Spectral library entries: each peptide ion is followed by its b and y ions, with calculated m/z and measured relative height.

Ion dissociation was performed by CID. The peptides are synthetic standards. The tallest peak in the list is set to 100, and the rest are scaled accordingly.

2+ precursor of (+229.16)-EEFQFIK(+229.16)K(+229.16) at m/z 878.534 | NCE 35
359.213 28 b_1
376.276 42 y_1
488.255 58 b_2
497.347 6 y_4²⁺
561.376 11 y_5²⁺
635.324 58 b_3
690.900 61 b_7²⁺
699.431 58 y_7²⁺
733.534 100 y_2
763.382 86 b_4
846.618 67 y_3
910.451 61 b_5
993.686 75 y_4
1023.535 58 b_6
1121.745 36 y_5
1268.813 64 y_6
1380.793 44 b_7
1397.856 31 y_7

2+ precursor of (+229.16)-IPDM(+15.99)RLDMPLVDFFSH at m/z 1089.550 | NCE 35
343.254 18 b_1
390.177 5 y_3
481.243 1 y_8²⁺
537.246 31 y_4
555.334 100 b_3
604.276 3 y_10²⁺
609.315 3 b_8²⁺
652.273 18 y_5
657.841 2 b_9²⁺
714.383 4 b_10²⁺
751.341 9 y_6
763.917 7 b_11²⁺
812.387 16 y_13²⁺
821.431 67 b_12²⁺
858.471 8 b_5
864.425 14 y_7
869.900 5 y_14²⁺
894.965 12 b_13²⁺
918.426 33 y_15²⁺
961.478 47 y_8
968.499 42 b_14²⁺
1012.015 92 b_15²⁺
1092.518 15 y_9
1207.545 8 y_10
1217.622 26 b_8
1314.675 4 b_9
1320.629 5 y_11
1427.759 10 b_10
1476.730 7 y_12
1526.827 12 b_11
1623.766 48 y_13
1641.854 30 b_12
1738.793 5 y_14
1788.923 7 b_13
1835.845 31 y_15
1935.991 14 b_14

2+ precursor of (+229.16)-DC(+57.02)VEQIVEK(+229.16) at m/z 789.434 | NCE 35
345.197 24 b_1
359.239 1 y_4²⁺
376.276 52 y_1
505.318 62 y_2
604.387 75 y_3
717.471 37 y_4
733.339 51 b_4
845.529 33 y_5
861.397 67 b_5
974.572 100 y_6
1073.640 60 y_7
1202.592 45 b_8
1233.671 29 y_8

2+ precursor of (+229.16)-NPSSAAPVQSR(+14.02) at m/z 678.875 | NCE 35
300.677 2 y_5²⁺
344.213 59 b_1
404.225 2 y_3
441.266 3 b_2
503.294 1 y_4
507.272 3 y_10²⁺
528.298 7 b_3
600.346 21 y_5
615.330 18 b_4
671.383 43 y_6
686.367 10 b_5
742.421 9 y_7
757.404 43 b_6
829.453 9 y_8
854.457 2 b_7
916.485 6 y_9
953.525 10 b_8
1013.537 100 y_10
1081.584 7 b_9
1168.616 9 b_10